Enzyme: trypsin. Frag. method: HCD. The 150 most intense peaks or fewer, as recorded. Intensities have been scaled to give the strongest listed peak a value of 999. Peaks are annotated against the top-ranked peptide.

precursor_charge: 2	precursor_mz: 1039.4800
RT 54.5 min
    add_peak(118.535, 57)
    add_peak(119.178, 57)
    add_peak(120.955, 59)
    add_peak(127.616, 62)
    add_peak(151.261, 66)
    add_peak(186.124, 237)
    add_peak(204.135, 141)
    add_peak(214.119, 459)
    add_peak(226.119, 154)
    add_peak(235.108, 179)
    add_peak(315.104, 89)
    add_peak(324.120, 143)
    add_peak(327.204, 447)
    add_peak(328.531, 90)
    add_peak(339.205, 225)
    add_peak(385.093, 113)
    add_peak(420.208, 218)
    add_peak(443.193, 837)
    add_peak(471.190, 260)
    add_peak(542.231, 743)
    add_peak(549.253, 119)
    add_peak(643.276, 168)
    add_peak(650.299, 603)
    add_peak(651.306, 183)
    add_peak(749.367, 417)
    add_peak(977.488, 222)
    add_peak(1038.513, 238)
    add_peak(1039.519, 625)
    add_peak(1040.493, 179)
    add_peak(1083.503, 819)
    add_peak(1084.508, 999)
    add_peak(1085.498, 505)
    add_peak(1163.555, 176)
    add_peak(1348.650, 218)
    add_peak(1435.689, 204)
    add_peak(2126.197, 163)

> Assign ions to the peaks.
y(2)-H2O 186.12, y(2) 204.14, b(3) 324.12, y(4) 420.21, a(4) 443.19, b(4) 471.19, b(5) 542.23, y(5) 549.25, b(6) 643.28, y(6) 650.30, y(6) isotope 651.31, y(7) 749.37, y(9) 977.49, y(10) 1163.56, y(12) 1348.65, y(13) 1435.69

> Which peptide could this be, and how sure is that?
* [Gln->pyro-Glu]-QPDFATSGQWEVVTESEGK, confident, 99%

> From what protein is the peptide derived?
Flavin-containing monooxygenase 5 (FMO5, P49326), residues 117 to 135.